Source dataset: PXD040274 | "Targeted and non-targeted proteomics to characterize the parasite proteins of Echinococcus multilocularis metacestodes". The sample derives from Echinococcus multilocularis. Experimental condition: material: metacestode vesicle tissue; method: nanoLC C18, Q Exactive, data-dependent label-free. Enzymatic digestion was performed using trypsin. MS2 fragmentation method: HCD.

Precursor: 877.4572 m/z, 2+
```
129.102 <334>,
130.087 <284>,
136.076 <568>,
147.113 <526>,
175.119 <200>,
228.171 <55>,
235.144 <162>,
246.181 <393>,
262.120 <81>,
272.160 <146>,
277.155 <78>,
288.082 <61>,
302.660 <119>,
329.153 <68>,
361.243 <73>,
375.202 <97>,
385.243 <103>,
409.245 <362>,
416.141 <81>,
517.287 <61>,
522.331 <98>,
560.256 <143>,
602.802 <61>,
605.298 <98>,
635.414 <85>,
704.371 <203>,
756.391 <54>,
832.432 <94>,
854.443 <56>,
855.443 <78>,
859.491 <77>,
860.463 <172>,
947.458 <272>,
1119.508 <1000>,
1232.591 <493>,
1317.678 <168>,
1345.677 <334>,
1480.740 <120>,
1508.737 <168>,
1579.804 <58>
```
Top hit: GRDYIVQDGDIIYVK, probability 99%
Modified residues: none
Calculated monoisotopic mass: 1752.9046 Da
Share of listed intensity explained: 78%
Bonds covered: 9 of 14
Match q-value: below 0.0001
Source protein: Obg-like ATPase 1 (A0A068Y7Q6)
Organism: Echinococcus multilocularis
Stretches of unproven order: G1-D3, Y4-V6, G9-D10
Identified fragments: 129.102 y1-H2O+, 130.087 y1-NH3+, 136.076 Imm-Y, 147.113 y1+, 228.171 y2-H2O+, 246.181 y2+, 277.155 YI internal, 288.082 DGD internal, 329.153 b3+, 409.245 y3+, 416.141 QDGD internal, 522.331 y4+, 560.256 b10++, 635.414 y5+, 704.371 b6+, 832.432 b7+, 947.458 b8+, 1119.508 b10+, 1232.591 b11+, 1317.678 a12+, 1345.677 b12+, 1480.740 a13+, 1508.737 b13+